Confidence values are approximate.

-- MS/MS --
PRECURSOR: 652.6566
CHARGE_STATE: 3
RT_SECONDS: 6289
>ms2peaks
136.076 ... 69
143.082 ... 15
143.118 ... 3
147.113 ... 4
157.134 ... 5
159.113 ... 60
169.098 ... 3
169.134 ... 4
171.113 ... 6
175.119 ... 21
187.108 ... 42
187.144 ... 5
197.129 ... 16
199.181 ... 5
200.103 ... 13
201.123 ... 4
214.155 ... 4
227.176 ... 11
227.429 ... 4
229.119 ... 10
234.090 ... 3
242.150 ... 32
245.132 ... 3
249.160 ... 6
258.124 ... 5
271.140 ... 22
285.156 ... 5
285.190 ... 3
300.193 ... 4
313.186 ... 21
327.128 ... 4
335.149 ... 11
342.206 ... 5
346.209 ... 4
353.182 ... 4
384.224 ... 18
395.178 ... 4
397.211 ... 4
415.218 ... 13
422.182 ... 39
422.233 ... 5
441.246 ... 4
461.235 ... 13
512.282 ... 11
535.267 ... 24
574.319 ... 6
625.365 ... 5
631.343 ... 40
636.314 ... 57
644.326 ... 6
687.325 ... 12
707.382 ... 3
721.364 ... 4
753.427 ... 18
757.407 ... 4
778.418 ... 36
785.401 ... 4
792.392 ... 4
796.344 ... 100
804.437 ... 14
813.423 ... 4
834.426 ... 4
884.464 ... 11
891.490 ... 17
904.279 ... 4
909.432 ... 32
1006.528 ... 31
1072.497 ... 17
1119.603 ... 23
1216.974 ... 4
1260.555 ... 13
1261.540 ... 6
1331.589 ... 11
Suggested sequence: AAVAAQIAGMYIC(+57.02)TLSC(+57.02)R
Confidence: secure, 99%
Error: +2.7 ppm | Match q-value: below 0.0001 | Observed mass: 1954.948 Da | Order not shown by the fragments: none
Fragment ions: y6 (796.34), imm Y (136.08), y5 (636.31), y3 (422.18), y7 (909.43), b3 (242.15), y4 (535.27), internal AAQ (271.14), b4 (313.19), y1 (175.12), b9 (753.43), b5 (384.22), y8 (1072.50), b2 (143.08), internal AQ (200.10), y10 (1260.56), b10 (884.46), b6 (512.28), y11 (1331.59), y2 (335.15), internal AV (171.11), b7 (625.37), internal LS (201.12), a3 (214.16), internal AV-28 (143.12), a4 (285.19)

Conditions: Species sampled: Paracoccus denitrificans PD1222. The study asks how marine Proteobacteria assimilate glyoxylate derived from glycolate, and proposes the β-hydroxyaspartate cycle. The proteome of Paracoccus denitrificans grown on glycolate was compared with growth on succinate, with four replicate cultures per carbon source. Experimental condition: strain: PD1222; material: cells; time: mid-exponential phase; extract: SDS lysate, tryptic peptides (SP3). The protease here was trypsin. Spectra from Q Exactive.